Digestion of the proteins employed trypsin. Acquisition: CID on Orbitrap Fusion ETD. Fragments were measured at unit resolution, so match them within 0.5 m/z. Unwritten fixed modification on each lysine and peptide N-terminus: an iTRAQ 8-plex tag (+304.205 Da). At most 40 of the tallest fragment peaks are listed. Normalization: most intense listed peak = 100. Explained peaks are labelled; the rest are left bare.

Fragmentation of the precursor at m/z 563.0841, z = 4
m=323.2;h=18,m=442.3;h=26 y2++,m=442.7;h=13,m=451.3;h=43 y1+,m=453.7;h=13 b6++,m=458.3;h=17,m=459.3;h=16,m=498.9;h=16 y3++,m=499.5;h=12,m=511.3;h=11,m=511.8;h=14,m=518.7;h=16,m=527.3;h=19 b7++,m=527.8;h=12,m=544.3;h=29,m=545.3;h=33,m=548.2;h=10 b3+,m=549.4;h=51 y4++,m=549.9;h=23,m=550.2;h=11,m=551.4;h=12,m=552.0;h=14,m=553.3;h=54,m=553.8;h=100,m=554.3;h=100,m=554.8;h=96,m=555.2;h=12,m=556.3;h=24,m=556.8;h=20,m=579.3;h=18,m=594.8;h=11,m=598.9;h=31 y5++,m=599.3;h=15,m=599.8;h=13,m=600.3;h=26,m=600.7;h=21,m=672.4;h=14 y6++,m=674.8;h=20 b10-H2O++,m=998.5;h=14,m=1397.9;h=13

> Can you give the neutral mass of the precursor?
It comes to 2248.307 Da, via (m/z − 1.00728) × 4.

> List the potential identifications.
TAAENDFVTLKK
Match confidence: high

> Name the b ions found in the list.
b3, b6 and b7.

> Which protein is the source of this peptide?
Keratin, type II cytoskeletal 2 epidermal (KRT2, P35908), residues 276 to 287.